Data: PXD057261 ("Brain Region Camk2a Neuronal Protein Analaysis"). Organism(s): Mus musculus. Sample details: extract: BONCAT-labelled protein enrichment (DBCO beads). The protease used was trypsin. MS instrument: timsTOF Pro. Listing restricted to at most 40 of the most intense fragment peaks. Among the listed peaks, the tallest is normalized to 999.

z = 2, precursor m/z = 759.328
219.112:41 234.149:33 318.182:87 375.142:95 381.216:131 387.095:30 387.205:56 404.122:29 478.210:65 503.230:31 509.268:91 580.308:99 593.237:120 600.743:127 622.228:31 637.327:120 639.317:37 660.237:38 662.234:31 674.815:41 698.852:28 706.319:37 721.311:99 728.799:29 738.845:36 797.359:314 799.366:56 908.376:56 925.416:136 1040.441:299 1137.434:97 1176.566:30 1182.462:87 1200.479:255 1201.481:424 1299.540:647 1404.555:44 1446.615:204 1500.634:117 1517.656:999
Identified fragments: y2 at 234.149, y3 at 381.216, y4 at 509.268, y5 at 580.308, y6 at 637.327, y7 at 797.359, y8 at 925.416, y9 at 1040.441, y10 at 1200.479, y10 2+ at 600.743, y11 at 1299.540, y12 at 1446.615, b2 at 219.112, b3 at 318.182, b4 at 478.210, b5 at 593.237, b10 at 1137.434, y8-NH3 at 908.376, y10-H2O at 1182.462, precursor at 1517.656, int(C(cam)DQ) at 404.122
Proposed peptide: AFVC(cam)DQC(cam)GAQFSK - very strong
Modified residues: carbamidomethylation on C4 and carbamidomethylation on C7
Formula: C64H96N18O21S2
Calculated monoisotopic mass: 1516.6439 Da
Explained intensity: 76%
Residues the ladder does not order: S12-K13